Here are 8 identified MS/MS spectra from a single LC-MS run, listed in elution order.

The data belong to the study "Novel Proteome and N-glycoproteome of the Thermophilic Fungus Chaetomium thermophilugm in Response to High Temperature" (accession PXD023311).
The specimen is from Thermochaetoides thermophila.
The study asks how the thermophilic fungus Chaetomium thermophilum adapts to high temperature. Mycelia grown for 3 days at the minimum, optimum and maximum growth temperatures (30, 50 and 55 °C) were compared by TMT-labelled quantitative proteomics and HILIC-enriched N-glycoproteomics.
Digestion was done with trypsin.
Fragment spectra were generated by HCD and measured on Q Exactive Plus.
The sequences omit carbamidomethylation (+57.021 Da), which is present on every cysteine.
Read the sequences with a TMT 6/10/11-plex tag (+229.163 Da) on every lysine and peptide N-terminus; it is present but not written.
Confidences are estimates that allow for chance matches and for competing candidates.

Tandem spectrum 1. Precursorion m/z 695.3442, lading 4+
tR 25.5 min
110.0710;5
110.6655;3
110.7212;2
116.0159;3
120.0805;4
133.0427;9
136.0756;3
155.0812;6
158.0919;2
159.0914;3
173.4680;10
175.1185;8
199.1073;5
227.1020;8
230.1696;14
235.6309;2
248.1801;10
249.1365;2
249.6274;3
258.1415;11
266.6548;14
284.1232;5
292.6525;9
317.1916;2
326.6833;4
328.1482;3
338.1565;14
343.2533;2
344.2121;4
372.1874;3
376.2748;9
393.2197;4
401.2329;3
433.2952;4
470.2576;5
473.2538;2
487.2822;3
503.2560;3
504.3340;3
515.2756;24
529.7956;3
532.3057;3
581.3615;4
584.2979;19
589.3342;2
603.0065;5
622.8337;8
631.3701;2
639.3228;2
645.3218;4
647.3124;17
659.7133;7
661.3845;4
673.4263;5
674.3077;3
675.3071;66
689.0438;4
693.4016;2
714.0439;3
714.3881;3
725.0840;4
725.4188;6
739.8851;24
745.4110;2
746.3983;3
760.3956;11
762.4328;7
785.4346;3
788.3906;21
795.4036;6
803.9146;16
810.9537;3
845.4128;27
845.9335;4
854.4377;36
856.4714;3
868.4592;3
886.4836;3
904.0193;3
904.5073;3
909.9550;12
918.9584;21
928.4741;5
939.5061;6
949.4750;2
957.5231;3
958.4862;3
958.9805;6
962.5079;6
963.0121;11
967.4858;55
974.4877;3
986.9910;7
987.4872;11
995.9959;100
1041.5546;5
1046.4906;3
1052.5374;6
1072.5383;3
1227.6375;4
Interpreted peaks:
y1 +R	175.1185
y8++	473.2538
y9++ +L	529.7956
y10++ +W	622.8337
y12++ +SF	739.8851
y13++ +Q	803.9146
y14++ +T	854.4377
y15++ +E	918.9584
y16++ +P	967.4858
y16+++	645.3218
y17++ +G	995.9959
y18++ +I	1052.5374
b1 +N	344.2121
b2 +G	401.2329
b3 +N	515.2756
b4 +C	675.3071
b5 +I	788.3906
b6 +G	845.4128
y1-NH3	158.0919
y8-NH3	928.4741
y9-NH3	1041.5546
y10-NH3	1227.6375
y13-NH3++	795.4036
y15-H2O++	909.9550
y16-H2O++	958.4862
y16-NH3++	958.9805
y17-NH3++	987.4872
a3	487.2822
a4	647.3124
a5	760.3956
internal-GP	155.0812
internal-PE-CO	199.1073
internal-PE	227.1020
internal-GPE	284.1232
internal-PET	328.1482
F immonium	120.0805
C(cam) immonium	133.0427
W immonium	159.0914
whole tag	230.1696
Candidate sequences: {"NGNCIGPETQSFWLRPNAQGFR": "99%"}
Chemical formula: C119[13C]4H185N36[15N]O35S; Explained intensity: 66%; Protein match: beta-glucosidase (CTHT_0070390, G0SHK8); Residues: 337-358; Order not shown by the fragments: S11-F12, R15-F21

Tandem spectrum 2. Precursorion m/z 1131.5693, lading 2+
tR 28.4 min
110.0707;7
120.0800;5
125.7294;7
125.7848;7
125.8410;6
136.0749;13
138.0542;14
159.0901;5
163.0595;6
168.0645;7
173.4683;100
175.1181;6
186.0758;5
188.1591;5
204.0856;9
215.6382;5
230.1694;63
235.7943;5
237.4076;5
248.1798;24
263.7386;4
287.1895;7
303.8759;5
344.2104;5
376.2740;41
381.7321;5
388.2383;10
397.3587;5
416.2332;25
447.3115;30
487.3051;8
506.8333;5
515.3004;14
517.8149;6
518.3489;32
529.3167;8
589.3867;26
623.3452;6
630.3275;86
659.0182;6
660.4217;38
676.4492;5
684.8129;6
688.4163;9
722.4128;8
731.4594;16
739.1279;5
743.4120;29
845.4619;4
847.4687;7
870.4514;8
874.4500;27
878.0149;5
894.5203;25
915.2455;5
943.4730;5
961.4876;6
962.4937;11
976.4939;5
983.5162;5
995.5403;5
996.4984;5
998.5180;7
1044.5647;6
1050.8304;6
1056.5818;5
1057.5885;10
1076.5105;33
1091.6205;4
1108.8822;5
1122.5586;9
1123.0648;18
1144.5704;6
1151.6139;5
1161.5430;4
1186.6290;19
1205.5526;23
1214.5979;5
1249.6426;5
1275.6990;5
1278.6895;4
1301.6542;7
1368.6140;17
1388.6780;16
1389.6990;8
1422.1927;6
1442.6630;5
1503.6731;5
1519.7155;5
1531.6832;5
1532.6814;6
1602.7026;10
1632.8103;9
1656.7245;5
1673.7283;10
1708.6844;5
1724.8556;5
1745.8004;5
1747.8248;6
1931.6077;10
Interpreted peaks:
y1 +K	376.2740
y2 +A	447.3115
y3 +A	518.3489
y4 +A	589.3867
y5 +A	660.4217
y6 +A	731.4594
y7 +Y	894.5203
y8 +Y	1057.5885
y9 +E	1186.6290
y10 +D	1301.6542
y11 +S	1388.6780
y12 +M	1519.7155
y13 +L	1632.8103
y14 +D	1747.8248
b1 +G	287.1895
b2 +E	416.2332
b3 +V	515.3004
b4 +D	630.3275
b5 +L	743.4120
b6 +M	874.4500
b7 +S	961.4876
b8 +D	1076.5105
b9 +E	1205.5526
b10 +Y	1368.6140
b11 +Y	1531.6832
b12 +A	1602.7026
b7-H2O	943.4730
a2	388.2383
a3	487.3051
a11	1503.6731
p-H2O++	1122.5586
p-NH3++	1123.0648
Y immonium	136.0749
whole tag	230.1694
b11 isotope	1532.6814
Candidate sequences: {"GEVDLMSDEYYAAAAAK": "99%"}
Chemical formula: C94[13C]8H158N20[15N]2O33S; Explained intensity: 58%; Protein match: MIF4G domain-containing protein (CTHT_0071550, G0SFP0); Residues: 1312-1328; Order not shown by the fragments: none

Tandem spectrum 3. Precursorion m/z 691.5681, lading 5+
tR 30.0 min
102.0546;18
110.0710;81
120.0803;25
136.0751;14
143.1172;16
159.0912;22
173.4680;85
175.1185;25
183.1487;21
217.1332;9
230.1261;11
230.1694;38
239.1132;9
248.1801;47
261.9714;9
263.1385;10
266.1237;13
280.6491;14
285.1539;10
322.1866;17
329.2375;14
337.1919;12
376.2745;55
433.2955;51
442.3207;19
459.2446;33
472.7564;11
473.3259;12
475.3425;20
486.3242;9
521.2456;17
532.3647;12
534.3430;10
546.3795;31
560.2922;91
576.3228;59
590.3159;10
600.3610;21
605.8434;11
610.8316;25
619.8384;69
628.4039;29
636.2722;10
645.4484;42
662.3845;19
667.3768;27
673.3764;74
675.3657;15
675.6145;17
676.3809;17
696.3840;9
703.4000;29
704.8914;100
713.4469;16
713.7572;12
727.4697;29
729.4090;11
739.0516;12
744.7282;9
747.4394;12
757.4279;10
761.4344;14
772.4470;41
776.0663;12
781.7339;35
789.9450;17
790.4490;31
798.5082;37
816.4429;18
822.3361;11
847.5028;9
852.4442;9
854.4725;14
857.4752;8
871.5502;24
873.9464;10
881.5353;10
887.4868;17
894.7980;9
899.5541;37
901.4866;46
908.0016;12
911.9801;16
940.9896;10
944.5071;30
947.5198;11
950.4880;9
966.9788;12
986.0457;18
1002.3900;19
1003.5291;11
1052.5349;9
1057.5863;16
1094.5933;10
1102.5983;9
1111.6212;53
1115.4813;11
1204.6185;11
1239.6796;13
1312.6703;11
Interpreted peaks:
y1 +R	175.1185
y2 +F	322.1866
y3 +H	459.2446
y3++	230.1261
y4 +T	560.2922
y4++	280.6491
y5 +L	673.3764
y5++	337.1919
y6 +V	772.4470
y7 +E	901.4866
y9 +PI	1111.6212
y10 +Q	1239.6796
y15++	873.9464
y17++ +GE	966.9788
b1 +V	329.2375
b2 +I	442.3207
b3 +W	628.4039
b4 +V	727.4697
b5 +A	798.5082
b6 +T	899.5541
b8++ +HD	576.3228
b9++ +S	619.8384
b10++ +I	676.3809
b11++ +G	704.8914
b12++ +L	761.4344
b13++ +G	789.9450
b14++ +E	854.4725
b15++ +D	911.9801
b19+++	739.0516
b20+++ +Q	781.7339
b23+++ +PIE	894.7980
y9-NH3	1094.5933
b6-H2O	881.5353
b9-H2O++	610.8316
b10-H2O++	667.3768
internal-TH	239.1132
internal-HQ	266.1237
E immonium	102.0546
H immonium	110.0710
F immonium	120.0803
W immonium	159.0912
whole tag	230.1694
b13++ isotope	790.4490
Candidate sequences: {"VIWVATHDSIGLGEDGPTHQPIEVLTHFR": "99%"}
Chemical formula: C154[13C]4H242N41[15N]O45; Explained intensity: 56%; Protein match: Transketolase (CTHT_0066780, G0SGL7); Residues: 462-490; Order not shown by the fragments: H7-D8, G16-H19, P21-I22

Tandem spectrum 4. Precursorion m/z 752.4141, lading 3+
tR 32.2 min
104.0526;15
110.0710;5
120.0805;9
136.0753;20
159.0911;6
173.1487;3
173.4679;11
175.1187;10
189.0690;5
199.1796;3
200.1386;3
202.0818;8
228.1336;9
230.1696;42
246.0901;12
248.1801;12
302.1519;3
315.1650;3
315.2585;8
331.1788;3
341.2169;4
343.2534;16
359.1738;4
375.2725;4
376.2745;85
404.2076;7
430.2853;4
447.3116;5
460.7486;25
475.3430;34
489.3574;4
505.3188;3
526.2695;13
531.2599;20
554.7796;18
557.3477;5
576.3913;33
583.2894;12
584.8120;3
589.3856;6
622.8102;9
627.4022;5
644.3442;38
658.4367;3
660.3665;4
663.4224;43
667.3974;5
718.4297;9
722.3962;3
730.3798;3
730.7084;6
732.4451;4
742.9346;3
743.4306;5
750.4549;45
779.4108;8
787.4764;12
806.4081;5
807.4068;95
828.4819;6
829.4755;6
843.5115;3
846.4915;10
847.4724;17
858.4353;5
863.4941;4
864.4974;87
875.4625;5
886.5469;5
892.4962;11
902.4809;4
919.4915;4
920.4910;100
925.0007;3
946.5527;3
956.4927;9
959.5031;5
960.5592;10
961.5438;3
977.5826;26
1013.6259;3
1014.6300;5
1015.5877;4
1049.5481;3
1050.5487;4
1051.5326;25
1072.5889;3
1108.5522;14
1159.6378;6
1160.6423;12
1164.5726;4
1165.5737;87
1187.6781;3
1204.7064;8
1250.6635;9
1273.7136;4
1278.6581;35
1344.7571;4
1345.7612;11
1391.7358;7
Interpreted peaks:
y1 +K	376.2745
y2 +V	475.3430
y3 +T	576.3913
y4 +S	663.4224
y5 +S	750.4549
y6 +N	864.4974
y7 +I	977.5826
y10 +GGL	1204.7064
b3 +EGD	531.2599
b4 +I	644.3442
b5 +Y	807.4068
b6 +L	920.4910
b7 +M	1051.5326
b8 +G	1108.5522
b9 +G	1165.5737
b10 +L	1278.6581
b11 +I	1391.7358
y5-H2O	732.4451
y6-H2O	846.4915
y6-NH3	847.4724
y7-NH3	960.5592
y10-NH3	1187.6781
b6-H2O	902.4809
a5	779.4108
a6	892.4962
a10	1250.6635
internal-MG	189.0690
internal-IN-CO	200.1386
internal-NS	202.0818
internal-IN	228.1336
internal-MGG	246.0901
internal-LMG	302.1519
internal-INS	315.1650
internal-LIN	341.2169
internal-LMGG	359.1738
M immonium	104.0526
Y immonium	136.0753
whole tag	230.1696
Candidate sequences: {"EGDIYLMGGLINSSTVK": "99%"}
Chemical formula: C94[13C]8H169N21[15N]2O31S; Explained intensity: 72%; Protein match: Putative cell fusion protein (CTHT_0014600, G0S1S1); Residues: 145-161; Order not shown by the fragments: E1-D3
Another precursor seems to contribute: LVDWIAAEK [z=2] - y2 505.3188, b3 557.3477, b4 743.4306, y6 946.5527, y8 1160.6423

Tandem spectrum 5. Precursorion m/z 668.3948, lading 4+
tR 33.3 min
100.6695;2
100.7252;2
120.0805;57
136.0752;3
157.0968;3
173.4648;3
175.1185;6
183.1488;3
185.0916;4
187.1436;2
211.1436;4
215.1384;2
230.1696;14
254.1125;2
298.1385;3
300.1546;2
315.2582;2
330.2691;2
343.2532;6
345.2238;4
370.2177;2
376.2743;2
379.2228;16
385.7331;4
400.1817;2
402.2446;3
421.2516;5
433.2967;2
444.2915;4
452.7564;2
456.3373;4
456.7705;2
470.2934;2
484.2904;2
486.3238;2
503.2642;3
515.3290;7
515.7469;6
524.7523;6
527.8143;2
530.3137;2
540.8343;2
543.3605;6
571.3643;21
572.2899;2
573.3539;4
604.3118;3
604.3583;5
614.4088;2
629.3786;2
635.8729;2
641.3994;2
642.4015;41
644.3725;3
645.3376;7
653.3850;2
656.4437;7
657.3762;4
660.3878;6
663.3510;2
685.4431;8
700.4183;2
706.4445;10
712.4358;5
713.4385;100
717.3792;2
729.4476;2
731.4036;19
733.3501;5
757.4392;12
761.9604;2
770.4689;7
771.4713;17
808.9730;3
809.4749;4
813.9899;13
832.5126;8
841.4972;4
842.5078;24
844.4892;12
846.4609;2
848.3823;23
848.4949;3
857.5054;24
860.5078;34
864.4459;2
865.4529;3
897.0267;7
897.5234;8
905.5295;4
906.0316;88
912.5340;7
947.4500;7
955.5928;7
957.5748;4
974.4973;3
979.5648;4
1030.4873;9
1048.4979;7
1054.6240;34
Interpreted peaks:
y1 +R	175.1185
y3 +LN	402.2446
y4 +I	515.3290
y5 +E	644.3725
y6 +S	731.4036
y7 +I	844.4892
y9 +PL	1054.6240
y9++	527.8143
y10++ +K	706.4445
y11++ +Q	770.4689
y12++ +S	813.9899
y14++ +PS	906.0316
y14+++	604.3583
y15++ +F	979.5648
y15+++	653.3850
b1 +I	343.2532
b2 +L	456.3373
b3 +D	571.3643
b4 +A	642.4015
b5 +A	713.4385
b6 +F	860.5078
b11++	808.9730
b12++ +P	857.5054
y11-NH3++	761.9604
y14-H2O++	897.0267
y14-NH3++	897.5234
b12-H2O++	848.4949
b13-NH3++	905.5295
a1	315.2582
a4	614.4088
a5	685.4431
a6	832.5126
internal-PS-CO	157.0968
internal-PL-CO	183.1488
internal-PS	185.0916
internal-PL	211.1436
internal-LDA	300.1546
internal-PSSQ	400.1817
internal-QK	486.3238
internal-SQK	573.3539
internal-SSQK	660.3878
internal-PSSQK	757.4392
F immonium	120.0805
whole tag	230.1696
b11++ isotope	809.4749
Candidate sequences: {"ILDAAFPSSQKPLISEILNR": "99%"}
Chemical formula: C116[13C]8H206N28[15N]2O34; Explained intensity: 70%; Protein match: G domain-containing protein (CTHT_0071850, G0SFR6); Residues: 323-342; Order not shown by the fragments: P7-S8, L18-N19
Another precursor seems to contribute: SGETEDVTIADIVVGIR [z=3] - y3 345.2238, y4 444.2915, b3 503.2642, y5 543.3605, b4 604.3118, y6 656.4437, y7 771.4713, y8 842.5078, b6 848.3823, b7 947.4500, y9 955.5928, b8 1048.4979

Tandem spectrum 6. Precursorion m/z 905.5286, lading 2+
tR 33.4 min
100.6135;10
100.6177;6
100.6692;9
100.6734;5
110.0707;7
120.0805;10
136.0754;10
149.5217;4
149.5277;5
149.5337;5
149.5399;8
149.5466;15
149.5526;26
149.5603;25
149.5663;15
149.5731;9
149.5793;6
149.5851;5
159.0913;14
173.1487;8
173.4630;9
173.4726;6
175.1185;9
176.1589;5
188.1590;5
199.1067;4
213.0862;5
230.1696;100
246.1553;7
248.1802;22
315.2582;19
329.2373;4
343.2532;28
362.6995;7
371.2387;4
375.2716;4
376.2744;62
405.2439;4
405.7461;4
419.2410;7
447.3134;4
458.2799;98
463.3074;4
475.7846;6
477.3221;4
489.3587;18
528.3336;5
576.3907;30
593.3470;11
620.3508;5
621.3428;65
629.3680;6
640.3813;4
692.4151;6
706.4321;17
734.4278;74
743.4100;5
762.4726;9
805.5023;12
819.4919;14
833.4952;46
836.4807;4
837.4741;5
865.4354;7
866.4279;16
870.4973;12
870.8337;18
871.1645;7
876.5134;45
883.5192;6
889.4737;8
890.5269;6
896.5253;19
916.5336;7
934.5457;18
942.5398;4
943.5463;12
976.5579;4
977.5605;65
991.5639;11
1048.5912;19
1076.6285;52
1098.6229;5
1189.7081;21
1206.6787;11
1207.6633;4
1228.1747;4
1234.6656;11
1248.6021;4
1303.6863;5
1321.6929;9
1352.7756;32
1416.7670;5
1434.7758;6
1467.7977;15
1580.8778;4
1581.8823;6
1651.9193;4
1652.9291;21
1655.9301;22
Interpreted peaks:
y1 +K	376.2744
y2 +L	489.3587
y3 +S	576.3907
y4 +W	762.4726
y5 +G	819.4919
y6 +G	876.5134
y7 +T	977.5605
y8 +V	1076.6285
y9 +I	1189.7081
y10 +Y	1352.7756
y11 +D	1467.7977
b1 +L	343.2532
b2 +D	458.2799
b3 +Y	621.3428
b4 +I	734.4278
b5 +V	833.4952
b6 +T	934.5457
b7 +G	991.5639
b8 +G	1048.5912
b9 +W	1234.6656
b10 +S	1321.6929
b11 +L	1434.7758
b6-H2O	916.5336
b10-H2O	1303.6863
b11-H2O	1416.7670
a1	315.2582
a3	593.3470
a4	706.4321
a5	805.5023
p-H2O++	896.5253
Y immonium	136.0754
W immonium	159.0913
whole tag	230.1696
Candidate sequences: {"LDYIVTGGWSLK": "99%"}
Chemical formula: C80[13C]8H138N16[15N]2O22; Explained intensity: 65%; Protein match: phosphoserine transaminase (CTHT_0028130, G0S7H2); Residues: 130-141; Order not shown by the fragments: none

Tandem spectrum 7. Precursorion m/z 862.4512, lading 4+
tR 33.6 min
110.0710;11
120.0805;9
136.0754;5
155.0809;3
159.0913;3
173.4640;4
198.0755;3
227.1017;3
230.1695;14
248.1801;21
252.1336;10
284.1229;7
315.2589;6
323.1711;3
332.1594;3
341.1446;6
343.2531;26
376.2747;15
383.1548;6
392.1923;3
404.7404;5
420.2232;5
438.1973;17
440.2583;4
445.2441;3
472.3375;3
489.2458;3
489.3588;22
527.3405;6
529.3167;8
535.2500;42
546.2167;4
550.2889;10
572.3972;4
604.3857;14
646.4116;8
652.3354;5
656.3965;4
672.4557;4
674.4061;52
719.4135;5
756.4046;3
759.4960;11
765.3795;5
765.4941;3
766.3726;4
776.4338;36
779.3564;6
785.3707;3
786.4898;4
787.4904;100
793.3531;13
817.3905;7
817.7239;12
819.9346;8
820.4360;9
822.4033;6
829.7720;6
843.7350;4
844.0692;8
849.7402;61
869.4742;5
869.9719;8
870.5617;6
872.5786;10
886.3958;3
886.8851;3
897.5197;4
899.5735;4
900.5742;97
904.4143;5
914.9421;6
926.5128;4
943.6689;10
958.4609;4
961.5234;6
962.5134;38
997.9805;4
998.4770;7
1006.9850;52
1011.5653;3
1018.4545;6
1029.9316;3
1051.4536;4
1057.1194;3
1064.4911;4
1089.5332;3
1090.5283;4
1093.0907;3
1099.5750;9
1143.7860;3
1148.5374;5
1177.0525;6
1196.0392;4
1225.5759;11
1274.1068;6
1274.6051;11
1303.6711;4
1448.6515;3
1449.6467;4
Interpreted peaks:
y1 +K	376.2747
y2 +L	489.3588
y3 +D	604.3857
y4 +D	719.4135
y5 +G	776.4338
y6 +W	962.5134
y7 +H	1099.5750
y7++	550.2889
y9 +GF	1303.6711
y9++	652.3354
y11++ +PE	765.3795
y13++ +GG	822.4033
y15++ +GQ	914.9421
y16++ +S	958.4609
y17++ +P	1006.9850
y18++ +D	1064.4911
y20++ +PA	1148.5374
y21++ +G	1177.0525
y22++ +P	1225.5759
y22+++	817.3905
y23++ +P	1274.1068
y23+++	849.7402
b1 +L	343.2531
b3 +PS	527.3405
b4 +F	674.4061
b5 +L	787.4904
b6 +L	900.5742
y2-NH3	472.3375
y17-H2O++	997.9805
y17-NH3++	998.4770
b4-H2O	656.3965
a1	315.2589
a4	646.4116
a5	759.4960
a6	872.5786
internal-PG	155.0809
internal-PE	227.1017
internal-PPG	252.1336
internal-PAD	284.1229
internal-PGPA	323.1711
internal-PSF	332.1594
internal-GPAD	341.1446
internal-PPGPA	420.2232
internal-PGPAD	438.1973
internal-PSFL	445.2441
internal-PPGPAD	535.2500
H immonium	110.0710
F immonium	120.0805
W immonium	159.0913
whole tag	230.1695
y22+++ isotope	817.7239
y23++ isotope	1274.6051
Candidate sequences: {"LPSFLLPPGPADPSGQGGPEGFHWGDDLK": "99%"}
Chemical formula: C154[13C]8H238N36[15N]2O45; Explained intensity: 77%; Protein match: Phospholipase/carboxylesterase/thioesterase domain-containing protein (CTHT_0066650, G0SGK4); Residues: 86-114; Order not shown by the fragments: P2-S3, P10-A11, G15-Q16, P19-E20, G21-F22

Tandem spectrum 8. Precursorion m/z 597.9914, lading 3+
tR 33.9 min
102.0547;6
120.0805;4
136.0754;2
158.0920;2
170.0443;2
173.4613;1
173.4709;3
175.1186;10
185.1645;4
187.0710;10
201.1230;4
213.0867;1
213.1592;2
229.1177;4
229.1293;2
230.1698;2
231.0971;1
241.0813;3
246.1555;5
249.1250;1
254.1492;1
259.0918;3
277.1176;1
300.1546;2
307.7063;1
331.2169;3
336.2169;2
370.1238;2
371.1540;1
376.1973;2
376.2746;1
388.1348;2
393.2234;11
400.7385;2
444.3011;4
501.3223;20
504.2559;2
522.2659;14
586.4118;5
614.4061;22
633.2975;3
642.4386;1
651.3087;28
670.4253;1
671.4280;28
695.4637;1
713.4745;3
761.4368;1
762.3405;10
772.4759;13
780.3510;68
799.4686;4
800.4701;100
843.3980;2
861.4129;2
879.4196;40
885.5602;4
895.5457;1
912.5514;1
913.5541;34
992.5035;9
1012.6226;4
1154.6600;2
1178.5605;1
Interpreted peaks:
y1 +R	175.1186
y2 +A	246.1555
y3 +F	393.2234
y4 +E	522.2659
y5 +E	651.3087
y6 +E	780.3510
y7 +V	879.4196
y8 +L	992.5035
y10 +GE	1178.5605
b1 +T	331.2169
b2 +L	444.3011
b3 +G	501.3223
b4 +L	614.4061
b5 +G	671.4280
b6 +E	800.4701
b7 +L	913.5541
b8 +V	1012.6226
y1-NH3	158.0920
y2-NH3	229.1293
y3-NH3	376.1973
y4-H2O	504.2559
y5-H2O	633.2975
y6-H2O	762.3405
y7-H2O	861.4129
b7-H2O	895.5457
a4	586.4118
a6	772.4759
a7	885.5602
internal-LV-CO	185.1645
internal-GE	187.0710
internal-VE-CO	201.1230
internal-LV	213.1592
internal-VE	229.1177
internal-EE-CO	231.0971
internal-EE-H2O	241.0813
internal-EF-CO	249.1250
internal-EE	259.0918
internal-EF	277.1176
internal-LGE	300.1546
internal-EEE-H2O	370.1238
internal-EEE	388.1348
E immonium	102.0547
F immonium	120.0805
whole tag	230.1698
Candidate sequences: {"TLGLGELVEEEFAR": "99%"}
Chemical formula: C77[13C]4H131N18[15N]O26; Explained intensity: 93%; Protein match: Uncharacterized protein (CTHT_0008470, G0S023); Residues: 237-250; Order not shown by the fragments: none